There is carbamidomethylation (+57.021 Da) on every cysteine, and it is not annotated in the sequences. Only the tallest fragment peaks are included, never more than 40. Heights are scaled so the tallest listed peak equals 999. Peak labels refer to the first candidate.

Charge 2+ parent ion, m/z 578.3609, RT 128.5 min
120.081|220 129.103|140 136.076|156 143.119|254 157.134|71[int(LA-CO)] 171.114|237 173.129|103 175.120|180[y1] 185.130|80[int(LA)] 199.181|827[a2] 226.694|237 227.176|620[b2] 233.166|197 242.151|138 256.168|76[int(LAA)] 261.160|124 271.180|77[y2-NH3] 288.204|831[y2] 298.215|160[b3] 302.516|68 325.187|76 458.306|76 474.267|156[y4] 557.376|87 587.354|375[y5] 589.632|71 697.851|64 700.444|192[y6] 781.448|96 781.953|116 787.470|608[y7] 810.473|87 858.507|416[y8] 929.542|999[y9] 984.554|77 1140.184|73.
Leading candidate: LLAASILADLR 99%
Modifications: none
Formula: C52H94N14O15
Share of listed intensity explained: 68%
Bond coverage: 8 of 10
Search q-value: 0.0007
Species: Homo sapiens
Measured neutral mass: 1154.707 Da
Peptide ends: one end was not made by the enzyme

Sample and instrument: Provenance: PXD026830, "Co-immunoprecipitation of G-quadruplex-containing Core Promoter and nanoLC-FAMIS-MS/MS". Species: Homo sapiens. The sample: strain: HEK293T; material: nuclear extract; extract: pull-down with biotinylated G4-containing core promoter DNA; treatment: vehicle (DMSO). Digestion: trypsin. Peptides were fragmented with HCD and the spectra were recorded on Orbitrap Exploris 480.